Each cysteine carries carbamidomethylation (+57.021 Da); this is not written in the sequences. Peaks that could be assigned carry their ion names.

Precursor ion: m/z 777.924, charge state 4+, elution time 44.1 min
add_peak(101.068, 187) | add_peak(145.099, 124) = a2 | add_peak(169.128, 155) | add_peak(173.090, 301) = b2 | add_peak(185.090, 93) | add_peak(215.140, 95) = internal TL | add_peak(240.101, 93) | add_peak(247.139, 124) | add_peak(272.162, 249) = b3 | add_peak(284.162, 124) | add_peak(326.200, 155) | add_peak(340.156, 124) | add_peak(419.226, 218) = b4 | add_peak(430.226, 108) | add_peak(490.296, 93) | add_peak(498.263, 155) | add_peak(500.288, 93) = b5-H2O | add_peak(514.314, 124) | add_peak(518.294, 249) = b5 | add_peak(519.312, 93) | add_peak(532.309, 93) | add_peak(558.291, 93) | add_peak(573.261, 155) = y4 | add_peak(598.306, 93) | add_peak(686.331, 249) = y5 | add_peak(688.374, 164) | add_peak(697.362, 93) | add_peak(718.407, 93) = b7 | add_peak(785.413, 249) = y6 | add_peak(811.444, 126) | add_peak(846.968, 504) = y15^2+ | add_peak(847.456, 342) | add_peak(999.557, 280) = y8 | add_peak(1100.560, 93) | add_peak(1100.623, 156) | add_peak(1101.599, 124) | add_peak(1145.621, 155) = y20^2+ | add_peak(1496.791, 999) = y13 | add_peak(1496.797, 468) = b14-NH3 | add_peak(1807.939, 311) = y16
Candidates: {"TAVFVLSTLQQLDPVPGEITTLVICHTR": 0.90}
Elemental formula: C139H230N36O42S
Calculated monoisotopic mass: 3107.6689 Da
Share of listed intensity explained: 61%
Backbone bonds with an ion: 13 of 27
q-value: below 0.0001
Residues the ladder does not order: T1-A2, L6-S7, L9-L12, P14-V15, P16-T20, T21-L22, C25-R28

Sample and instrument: The sample: organism: Schwanniomyces etchellsii; strain: CECT 11406; material: yeast cells. Proteins were digested with trypsin. Recorded on TripleTOF 6600+.